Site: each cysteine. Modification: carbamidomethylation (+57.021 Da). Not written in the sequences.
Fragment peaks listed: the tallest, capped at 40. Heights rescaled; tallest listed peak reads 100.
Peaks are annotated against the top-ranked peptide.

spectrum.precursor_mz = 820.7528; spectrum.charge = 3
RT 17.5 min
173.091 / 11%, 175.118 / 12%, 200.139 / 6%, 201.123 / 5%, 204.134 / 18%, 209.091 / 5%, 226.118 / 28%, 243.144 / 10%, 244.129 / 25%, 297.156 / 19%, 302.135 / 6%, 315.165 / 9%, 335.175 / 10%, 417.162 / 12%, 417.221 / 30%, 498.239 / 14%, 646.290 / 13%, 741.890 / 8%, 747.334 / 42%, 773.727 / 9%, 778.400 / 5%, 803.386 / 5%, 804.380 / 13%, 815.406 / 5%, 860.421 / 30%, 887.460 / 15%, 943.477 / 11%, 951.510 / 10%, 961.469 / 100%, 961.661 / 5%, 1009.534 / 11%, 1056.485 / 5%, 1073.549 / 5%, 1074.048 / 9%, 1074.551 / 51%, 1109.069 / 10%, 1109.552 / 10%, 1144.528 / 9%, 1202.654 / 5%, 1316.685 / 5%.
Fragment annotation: 175.118 y1+ | 417.221 y3+ | 646.290 y5+ | 747.334 y6+ | 860.421 y7+ | 961.469 y8+ | 1074.551 y9+ | 1202.654 y10+ | 1316.685 y11+ | 887.460 y16++ | 951.510 y17++ | 1073.549 y19++ | 1109.069 y20++ | 244.129 b2+ | 315.165 b3+ | 226.118 b2-H2O+ | 297.156 b3-H2O+ | 741.890 b14-NH3++ | 173.091 int. TA | 243.144 int. NK | 302.135 int. TAE | 417.162 int. TAED | 1074.048 y19++ 13C
Rank 1: [+43.0058]-VTAEDKGTGNKNKITITNDQNR (high, 99%)
Molecular formula: C99H170N34O39; Monoisotopic mass: 2459.2364 Da; Precursor mass error: +0.1 ppm; Share of listed intensity explained: 76%; Backbone bonds with an ion: 13 of 21; Source protein: Endoplasmic reticulum chaperone BiP (HSPA5, P11021); Location: 511-532

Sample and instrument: The sample is from Homo sapiens. Recorded for this sample: material: lung tissue; clinical group: lung squamous cell carcinoma tumor; method: label-free LC-MS/MS, Q Exactive, basic reversed-phase fractionation; fraction: bRPLC fraction 06. Digestion was done with trypsin. Precursors were fragmented using HCD.